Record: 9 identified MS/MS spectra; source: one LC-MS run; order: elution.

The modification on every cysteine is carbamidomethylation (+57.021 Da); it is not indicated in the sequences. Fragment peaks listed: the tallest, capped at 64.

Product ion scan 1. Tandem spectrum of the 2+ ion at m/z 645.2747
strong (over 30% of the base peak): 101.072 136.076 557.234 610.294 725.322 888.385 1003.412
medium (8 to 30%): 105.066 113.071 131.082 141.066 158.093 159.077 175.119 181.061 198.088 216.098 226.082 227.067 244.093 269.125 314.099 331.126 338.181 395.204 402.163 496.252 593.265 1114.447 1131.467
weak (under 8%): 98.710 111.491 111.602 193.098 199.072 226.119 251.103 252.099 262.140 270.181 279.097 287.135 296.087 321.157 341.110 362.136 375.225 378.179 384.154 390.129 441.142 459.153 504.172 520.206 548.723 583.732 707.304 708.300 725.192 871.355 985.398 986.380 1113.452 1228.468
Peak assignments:
175.119,y1
338.181,y2
395.204,y3
496.252,y4
610.294,y5
725.322,y6
888.385,y7
1003.412,y8
1131.467,y9
159.077,b2
287.135,b3
402.163,b4
158.093,y1-NH3
321.157,y2-NH3
378.179,y3-NH3
593.265,y5-NH3
708.300,y6-NH3
871.355,y7-NH3
985.398,y8-H2O
986.380,y8-NH3
1113.452,y9-H2O
1114.447,y9-NH3
557.234,y9-H2O^2+
141.066,b2-H2O
269.125,b3-H2O
384.154,b4-H2O
131.082,a2
198.088,int(SQ-H2O)
216.098,int(SQ)
244.093,int(QD)
251.103,int(DY-CO)
279.097,int(DY)
331.126,int(SQD)
101.072,Q immonium
136.076,Y immonium
Call: ASQDYDNTGYR [99%]
Modified residues: none | Monoisotopic mass: 1288.5320 Da | Cleavages seen: 9 of 10

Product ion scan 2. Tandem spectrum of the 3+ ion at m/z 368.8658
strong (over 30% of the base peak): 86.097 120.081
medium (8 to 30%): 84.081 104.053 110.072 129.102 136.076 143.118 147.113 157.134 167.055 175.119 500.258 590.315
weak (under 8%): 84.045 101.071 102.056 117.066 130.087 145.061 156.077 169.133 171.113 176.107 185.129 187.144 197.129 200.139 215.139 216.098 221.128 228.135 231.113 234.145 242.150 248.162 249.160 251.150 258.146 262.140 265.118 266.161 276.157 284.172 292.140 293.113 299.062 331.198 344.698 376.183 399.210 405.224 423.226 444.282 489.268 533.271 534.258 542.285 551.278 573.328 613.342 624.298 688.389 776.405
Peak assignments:
175.119,y1
399.210,y3
500.258,y4
613.342,y5
776.405,y6
145.061,b2
216.098,b3
117.066,a2
242.150,int(GAL)
86.097,L/I immonium
110.072,H immonium
136.076,Y immonium
Call: SGALYLTSHR [99%]
Modified residues: none | Monoisotopic mass: 1103.5724 Da | Cleavages seen: 7 of 9

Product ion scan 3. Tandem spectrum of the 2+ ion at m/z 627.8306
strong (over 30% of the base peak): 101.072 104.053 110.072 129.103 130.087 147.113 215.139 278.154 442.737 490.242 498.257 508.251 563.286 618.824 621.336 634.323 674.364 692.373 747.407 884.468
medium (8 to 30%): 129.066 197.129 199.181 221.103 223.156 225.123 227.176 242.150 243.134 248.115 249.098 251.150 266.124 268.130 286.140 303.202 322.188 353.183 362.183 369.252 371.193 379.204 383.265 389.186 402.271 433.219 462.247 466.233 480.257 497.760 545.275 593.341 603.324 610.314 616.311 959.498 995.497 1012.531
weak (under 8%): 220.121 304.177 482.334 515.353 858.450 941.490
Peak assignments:
147.113,y1
278.154,y2
379.204,y3
466.233,y4
563.286,y5
634.323,y6
747.407,y7
884.468,y8
442.737,y8^2+
1012.531,y9
243.134,b2
371.193,b3
508.251,b4
621.336,b5
692.373,b6
129.103,y1-H2O
130.087,y1-NH3
545.275,y5-H2O
616.311,y6-H2O
995.497,y9-NH3
497.760,y9-H2O^2+
498.257,y9-NH3^2+
225.123,b2-H2O
353.183,b3-H2O
490.242,b4-H2O
603.324,b5-H2O
674.364,b6-H2O
858.450,b8-H2O
959.498,b9-H2O
215.139,a2
480.257,a4
593.341,a5
618.824,parent-H2O^2+
223.156,int(HL-CO)
242.150,int(IQ)
251.150,int(HL)
266.124,int(QH)
268.130,int(PST-H2O)
286.140,int(PST)
322.188,int(HLA)
101.072,Q immonium
104.053,M immonium
110.072,H immonium
Call: EIQHLAPSTMK [99%]
Modified residues: none | Monoisotopic mass: 1253.6438 Da | Cleavages seen: 9 of 10

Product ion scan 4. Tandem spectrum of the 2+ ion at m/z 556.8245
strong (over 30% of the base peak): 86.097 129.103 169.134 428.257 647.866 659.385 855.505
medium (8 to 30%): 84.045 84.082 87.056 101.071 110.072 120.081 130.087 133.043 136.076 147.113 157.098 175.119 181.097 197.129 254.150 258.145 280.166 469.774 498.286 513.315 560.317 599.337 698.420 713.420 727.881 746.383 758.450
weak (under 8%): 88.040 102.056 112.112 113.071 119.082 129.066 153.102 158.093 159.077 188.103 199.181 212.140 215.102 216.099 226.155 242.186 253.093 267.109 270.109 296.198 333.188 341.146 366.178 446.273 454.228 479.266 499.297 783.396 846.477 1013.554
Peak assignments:
175.119,y1
333.188,y3
446.273,y4
560.317,y5
659.385,y6
758.450,y7
855.505,y8
428.257,y8^2+
157.098,b2
258.145,b3
158.093,y1-NH3
469.774,y9-H2O^2+
498.286,y10-H2O^2+
129.103,a2
159.077,int(GT)
169.134,int(PV-CO)
197.129,int(PV)
296.198,int(PVV)
86.097,L/I immonium
87.056,N immonium
Call: VGTPVVNIASR [99%]
Modified residues: none | Monoisotopic mass: 1111.6350 Da | Cleavages seen: 8 of 10

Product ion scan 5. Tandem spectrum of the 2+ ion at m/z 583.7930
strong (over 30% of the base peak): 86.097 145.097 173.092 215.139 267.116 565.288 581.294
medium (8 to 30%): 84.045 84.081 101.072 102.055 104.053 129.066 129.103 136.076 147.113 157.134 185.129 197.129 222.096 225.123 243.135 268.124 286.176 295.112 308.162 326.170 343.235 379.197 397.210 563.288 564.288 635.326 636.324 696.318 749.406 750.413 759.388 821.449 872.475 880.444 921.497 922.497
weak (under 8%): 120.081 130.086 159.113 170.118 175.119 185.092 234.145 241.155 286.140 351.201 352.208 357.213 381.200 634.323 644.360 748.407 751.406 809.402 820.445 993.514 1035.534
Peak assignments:
147.113,y1
343.235,y3
644.360,y6
759.388,y7
872.475,y8
1035.534,y9
295.112,b2
129.103,y1-H2O
130.086,y1-NH3
267.116,a2
84.045,E-H2O immonium
84.081,K-NH3 immonium
86.097,L/I immonium
102.055,E immonium
104.053,M immonium
136.076,Y immonium
Call: MYLDETAPVK [99%]
Modified residues: none | Monoisotopic mass: 1165.5689 Da | Cleavages seen: 6 of 9

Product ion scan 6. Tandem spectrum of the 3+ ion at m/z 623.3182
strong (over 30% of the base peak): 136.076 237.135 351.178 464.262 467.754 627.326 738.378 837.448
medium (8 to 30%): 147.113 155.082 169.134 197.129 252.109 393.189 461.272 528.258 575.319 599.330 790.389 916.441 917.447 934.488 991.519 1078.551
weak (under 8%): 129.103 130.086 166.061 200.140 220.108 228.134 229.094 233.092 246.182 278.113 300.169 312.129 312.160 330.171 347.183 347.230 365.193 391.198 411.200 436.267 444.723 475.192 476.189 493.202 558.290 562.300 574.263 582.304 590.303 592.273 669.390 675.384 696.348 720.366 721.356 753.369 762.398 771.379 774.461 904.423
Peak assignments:
147.113,y1
246.182,y2
347.230,y3
461.272,y4
575.319,y5
738.378,y6
837.448,y7
467.754,y8^2+
991.519,y9
1078.551,y10
237.135,b2
351.178,b3
464.262,b4
627.326,b5
790.389,b6
129.103,y1-H2O
130.086,y1-NH3
558.290,y5-NH3
720.366,y6-H2O
721.356,y6-NH3
436.267,a4
599.330,a5
762.398,a6
155.082,int(GP)
169.134,int(PV-CO)
197.129,int(PV)
200.140,int(NL-CO)
228.134,int(NL)
229.094,int(NN)
252.109,int(HN)
278.113,int(YN)
365.193,int(HNL)
391.198,int(NLY)
493.202,int(YNNT)
528.258,int(HNLY)
136.076,Y immonium
Call: VHNLYYSGPVYNNTVK [99%]
Modified residues: none | Monoisotopic mass: 1866.9264 Da | Cleavages seen: 14 of 15

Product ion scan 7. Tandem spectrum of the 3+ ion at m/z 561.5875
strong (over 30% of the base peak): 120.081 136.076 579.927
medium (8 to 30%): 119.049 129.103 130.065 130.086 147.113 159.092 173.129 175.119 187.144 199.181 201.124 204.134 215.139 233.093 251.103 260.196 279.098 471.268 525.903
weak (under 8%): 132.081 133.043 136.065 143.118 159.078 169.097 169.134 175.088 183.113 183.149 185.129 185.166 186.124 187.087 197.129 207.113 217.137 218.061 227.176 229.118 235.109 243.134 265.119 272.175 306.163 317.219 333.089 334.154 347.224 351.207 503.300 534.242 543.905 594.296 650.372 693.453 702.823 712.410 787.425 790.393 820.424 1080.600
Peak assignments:
147.113,y1
204.134,y2
317.219,y3
503.300,y4
650.372,y5
787.425,y6
702.823,y11^2+
279.098,b2
129.103,y1-H2O
130.086,y1-NH3
186.124,y2-H2O
251.103,a2
333.089,int(DGC)
120.081,F immonium
133.043,C(cam) immonium
136.076,Y immonium
159.092,W immonium
Call: YDGCWDVHFWLGK [99%]
Modified residues: only the fixed ones | Monoisotopic mass: 1681.7347 Da | Cleavages seen: 7 of 12

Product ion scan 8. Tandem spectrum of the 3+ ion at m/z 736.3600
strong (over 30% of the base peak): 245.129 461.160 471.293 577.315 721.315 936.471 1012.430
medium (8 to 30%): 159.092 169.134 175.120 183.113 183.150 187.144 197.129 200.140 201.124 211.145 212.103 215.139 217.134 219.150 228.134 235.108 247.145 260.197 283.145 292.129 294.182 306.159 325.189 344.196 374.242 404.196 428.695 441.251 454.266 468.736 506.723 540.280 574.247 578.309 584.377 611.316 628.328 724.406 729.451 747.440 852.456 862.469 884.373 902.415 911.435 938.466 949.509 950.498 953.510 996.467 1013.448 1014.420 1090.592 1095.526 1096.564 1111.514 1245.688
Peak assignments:
260.197,y2
374.242,y3
471.293,y4
584.377,y5
747.440,y6
862.469,y7
949.509,y8
1096.564,y9
461.160,b3
574.247,b4
721.315,b5
884.373,b6
1012.430,b7
506.723,b7^2+
1111.514,b8
454.266,y4-NH3
540.280,y9-NH3^2+
325.189,int(LPN)
Call: CYHIFYQVFSDYLPNLK [99%]
Modified residues: only the fixed ones | Monoisotopic mass: 2206.0557 Da | Cleavages seen: 13 of 16

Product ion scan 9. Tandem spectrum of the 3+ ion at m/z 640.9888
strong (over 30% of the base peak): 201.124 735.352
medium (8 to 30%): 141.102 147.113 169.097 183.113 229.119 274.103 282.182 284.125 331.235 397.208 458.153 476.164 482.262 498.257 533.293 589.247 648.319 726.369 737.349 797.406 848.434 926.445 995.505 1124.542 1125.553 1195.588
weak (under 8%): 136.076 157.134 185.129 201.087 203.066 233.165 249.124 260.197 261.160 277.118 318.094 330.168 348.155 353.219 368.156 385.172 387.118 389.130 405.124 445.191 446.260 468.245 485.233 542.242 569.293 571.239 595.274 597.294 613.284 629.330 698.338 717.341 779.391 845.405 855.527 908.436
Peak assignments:
147.113,y1
260.197,y2
331.235,y3
446.260,y4
533.293,y5
648.319,y6
735.352,y7
848.434,y8
995.505,y9
498.257,y9^2+
1124.542,y10
1195.588,y11
229.119,b2
330.168,b3
445.191,b4
542.242,b5
613.284,b6
726.369,b7
797.406,b8
926.445,b9
717.341,y7-H2O
595.274,b6-H2O
779.391,b8-H2O
908.436,b9-H2O
201.124,a2
141.102,int(PA-CO)
157.134,int(AL-CO)
169.097,int(PA)
185.129,int(AL)
201.087,int(AE)
203.066,int(SD)
233.165,int(FL-CO)
249.124,int(EF-CO)
261.160,int(FL)
274.103,int(SDA)
277.118,int(EF)
282.182,int(PAL)
284.125,int(DPA)
318.094,int(DSD)
348.155,int(AEF)
353.219,int(PALA)
385.172,int(TDPA)
389.130,int(DSDA)
397.208,int(DPAL)
405.124,int(SDSD)
482.262,int(PALAE)
629.330,int(PALAEF)
1125.553,y10 13C
Call: DLTDPALAEFLSDSDALK [99%]
Modified residues: none | Monoisotopic mass: 1919.9364 Da | Cleavages seen: 16 of 17

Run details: For digestion, trypsin was used. Fragmentation = HCD.